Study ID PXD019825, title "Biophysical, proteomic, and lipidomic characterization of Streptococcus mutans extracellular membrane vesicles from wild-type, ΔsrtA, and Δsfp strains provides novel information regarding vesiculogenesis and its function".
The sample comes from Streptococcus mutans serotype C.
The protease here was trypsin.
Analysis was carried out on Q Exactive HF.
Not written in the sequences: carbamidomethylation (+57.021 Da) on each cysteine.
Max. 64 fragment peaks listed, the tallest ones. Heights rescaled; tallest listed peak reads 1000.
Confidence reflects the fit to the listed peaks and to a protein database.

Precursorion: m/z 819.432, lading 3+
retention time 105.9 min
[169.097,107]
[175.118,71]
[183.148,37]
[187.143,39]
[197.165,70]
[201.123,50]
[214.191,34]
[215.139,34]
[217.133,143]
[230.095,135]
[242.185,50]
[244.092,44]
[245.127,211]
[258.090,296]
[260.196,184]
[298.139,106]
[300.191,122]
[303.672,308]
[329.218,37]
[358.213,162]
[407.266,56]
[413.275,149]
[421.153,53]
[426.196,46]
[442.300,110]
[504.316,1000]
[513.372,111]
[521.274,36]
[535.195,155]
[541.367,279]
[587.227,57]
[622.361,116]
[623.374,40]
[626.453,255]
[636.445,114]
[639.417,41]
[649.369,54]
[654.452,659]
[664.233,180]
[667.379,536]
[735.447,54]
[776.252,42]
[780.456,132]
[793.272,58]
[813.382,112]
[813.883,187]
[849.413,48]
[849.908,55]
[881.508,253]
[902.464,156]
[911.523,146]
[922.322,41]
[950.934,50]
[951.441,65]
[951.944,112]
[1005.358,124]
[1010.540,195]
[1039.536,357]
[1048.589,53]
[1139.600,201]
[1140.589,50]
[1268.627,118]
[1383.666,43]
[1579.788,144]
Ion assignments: int TI-CO (187.14), int LS (201.12), a2 (214.19), int TI (215.14), int PF-CO (217.13), int PC-CO (230.10), b2 (242.19), int NE (244.09), int PF (245.13), int PC (258.09), y2 (260.20), int SIV (300.19), b3 (329.22), int PFL (358.21), y3 (407.27), int LSIV (413.28), int PCY (421.15), b4 (442.30), y4 (504.32), a5 (513.37), int IYPF (521.27), int PCYN (535.20), b5 (541.37), a6 (626.45), b6-H2O (636.45), b6 (654.45), int PCYNE (664.23), y5 (667.38), y6 (780.46), y7 (881.51), b8 (911.52), y8 (1010.54), y9 (1139.60), y10 (1268.63)
Peptide call: KLSIVIPCYNEEETIYPFLK (99%)
Molecular formula: C115H178N24O33S
Matched intensity: 69%
Cleavages seen: 15 of 19
Neutral mass: 2455.274 Da